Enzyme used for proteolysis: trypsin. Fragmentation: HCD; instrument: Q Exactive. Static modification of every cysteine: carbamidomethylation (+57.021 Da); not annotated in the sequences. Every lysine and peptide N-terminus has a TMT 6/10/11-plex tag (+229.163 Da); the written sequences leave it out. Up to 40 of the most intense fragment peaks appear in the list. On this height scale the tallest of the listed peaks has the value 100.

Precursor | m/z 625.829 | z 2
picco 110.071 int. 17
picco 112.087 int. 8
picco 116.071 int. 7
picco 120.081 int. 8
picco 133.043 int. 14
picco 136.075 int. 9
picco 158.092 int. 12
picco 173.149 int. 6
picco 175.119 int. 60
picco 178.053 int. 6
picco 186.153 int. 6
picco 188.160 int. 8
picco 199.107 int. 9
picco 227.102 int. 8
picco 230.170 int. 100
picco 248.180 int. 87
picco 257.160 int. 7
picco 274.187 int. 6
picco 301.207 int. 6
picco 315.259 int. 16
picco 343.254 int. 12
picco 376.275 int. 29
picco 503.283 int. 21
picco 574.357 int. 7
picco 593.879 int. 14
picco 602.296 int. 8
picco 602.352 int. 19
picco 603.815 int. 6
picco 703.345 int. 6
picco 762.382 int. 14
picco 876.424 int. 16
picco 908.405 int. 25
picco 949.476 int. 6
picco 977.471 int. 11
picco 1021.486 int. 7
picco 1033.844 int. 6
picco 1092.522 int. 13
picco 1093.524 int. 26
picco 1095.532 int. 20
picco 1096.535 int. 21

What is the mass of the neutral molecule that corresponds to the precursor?
With 1.00728 as the proton mass, (m/z − 1.00728) × 2 = 1249.643 Da.

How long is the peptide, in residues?
Residue count: 8.

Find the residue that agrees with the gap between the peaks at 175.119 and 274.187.
The interval measures 99.068 and matches valine (V), residue mass 99.068.

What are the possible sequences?
1. ICVCNTVR | high, 99%

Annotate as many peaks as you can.
112.087: imm(R-NH3); 133.043: imm(C(cam)); 158.092: y1-NH3; 175.119: y1; 230.170: tag ion; 257.160: y2-NH3; 274.187: y2; 315.259: a1; 343.254: b1; 503.283: b2; 574.357: a3; 602.352: b3; 762.382: b4; 876.424: b5; 908.405: y7; 949.476: a6; 977.471: b6

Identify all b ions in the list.
b1, b2, b3, b4, b5 and b6.

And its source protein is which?
Integrator complex subunit 8 (Ints8, Q80V86), residues 384 to 391.

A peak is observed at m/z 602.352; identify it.
m/z 602.352: b3, the first 3 residues (ICV), charge 1+.